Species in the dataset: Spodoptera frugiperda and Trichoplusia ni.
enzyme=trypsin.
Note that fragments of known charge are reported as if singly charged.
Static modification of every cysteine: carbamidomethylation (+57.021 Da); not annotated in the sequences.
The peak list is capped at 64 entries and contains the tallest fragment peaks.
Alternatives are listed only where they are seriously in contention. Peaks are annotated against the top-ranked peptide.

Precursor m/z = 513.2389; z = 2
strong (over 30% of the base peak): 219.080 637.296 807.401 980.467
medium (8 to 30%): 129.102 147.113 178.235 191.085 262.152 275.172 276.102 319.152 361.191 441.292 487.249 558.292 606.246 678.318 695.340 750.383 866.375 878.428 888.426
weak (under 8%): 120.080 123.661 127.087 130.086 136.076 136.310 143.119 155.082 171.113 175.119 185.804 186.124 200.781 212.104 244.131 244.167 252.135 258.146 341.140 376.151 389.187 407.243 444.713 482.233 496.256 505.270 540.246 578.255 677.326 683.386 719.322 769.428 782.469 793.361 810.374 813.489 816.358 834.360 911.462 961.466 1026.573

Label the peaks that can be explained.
[(175.119, "y(1) +R"), (262.152, "y(2) +S"), (540.246, "y(4) +YD"), (637.296, "y(5) +P"), (319.152, "y(5)++"), (750.383, "y(6) +L"), (807.401, "y(7) +G"), (219.080, "b(2) +M[Oxidation]A"), (276.102, "b(3) +G"), (389.187, "b(4) +L"), (155.082, "b(2)-CH4SO"), (212.104, "b(3)-CH4SO"), (191.085, "a(2)"), (361.191, "a(4)"), (143.119, "internal GL-CO"), (171.113, "internal GL"), (376.151, "internal PYD"), (136.076, "Imm-Y")]

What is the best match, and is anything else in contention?
#1 M[Oxidation]AGLPYDSR [near certain]

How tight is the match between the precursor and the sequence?
Calculated m/z: 513.2397; error: -1.5 ppm.

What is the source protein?
Tubulin polyglutamylase TTLL4-like isoform X1 (LOC113499469, A0A7E5W516, Trichoplusia ni), residues 909 to 917.

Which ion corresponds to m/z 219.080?
m/z 219.080: b(2), the first 2 residues (MA), charge 1+.